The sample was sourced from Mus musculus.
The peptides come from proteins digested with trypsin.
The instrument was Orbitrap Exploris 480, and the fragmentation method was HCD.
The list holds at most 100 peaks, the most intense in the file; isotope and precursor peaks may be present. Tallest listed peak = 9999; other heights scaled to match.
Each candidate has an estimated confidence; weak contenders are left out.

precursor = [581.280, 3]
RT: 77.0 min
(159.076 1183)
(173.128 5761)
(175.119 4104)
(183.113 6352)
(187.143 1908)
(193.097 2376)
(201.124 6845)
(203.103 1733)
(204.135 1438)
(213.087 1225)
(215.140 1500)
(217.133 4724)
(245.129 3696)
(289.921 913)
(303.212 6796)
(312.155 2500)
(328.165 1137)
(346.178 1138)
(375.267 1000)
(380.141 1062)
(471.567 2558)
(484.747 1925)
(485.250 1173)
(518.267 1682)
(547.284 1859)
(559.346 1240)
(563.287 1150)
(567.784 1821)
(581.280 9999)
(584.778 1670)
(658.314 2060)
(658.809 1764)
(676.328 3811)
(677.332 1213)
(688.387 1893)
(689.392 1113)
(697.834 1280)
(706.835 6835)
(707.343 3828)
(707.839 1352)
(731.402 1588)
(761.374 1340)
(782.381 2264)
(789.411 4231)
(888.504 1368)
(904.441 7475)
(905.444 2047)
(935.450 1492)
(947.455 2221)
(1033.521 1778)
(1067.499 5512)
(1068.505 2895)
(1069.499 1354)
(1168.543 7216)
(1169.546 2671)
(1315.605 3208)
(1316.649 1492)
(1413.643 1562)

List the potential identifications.
VTEPFTYDLEEDKR, probability 0.99

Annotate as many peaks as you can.
173.128 -> a2 | 175.119 -> y1 | 183.113 -> b2-H2O | 201.124 -> b2 | 217.133 -> internal-PF-CO | 245.129 -> internal-PF | 303.212 -> y2 | 312.155 -> b3-H2O | 328.165 -> internal-PFT-H2O | 346.178 -> internal-PFT | 547.284 -> y4 | 581.280 -> precursor+++ | 584.778 -> y9++ | 658.314 -> y10++ | 676.328 -> y5 | 677.332 -> y5 13C | 697.834 -> y11-H2O++ | 706.835 -> y11++ | 789.411 -> y6 | 904.441 -> y7 | 905.444 -> y7 13C | 1067.499 -> y8 | 1068.505 -> y8 13C | 1069.499 -> y8 13C2 | 1168.543 -> y9 | 1169.546 -> y9 13C | 1315.605 -> y10
Looks chimeric with: VSHVSTGGGASLELLEGK [z=3] - 204.135 -> y2 | 559.346 -> y5 | 688.387 -> y6 | 782.381 -> b9 | 888.504 -> y8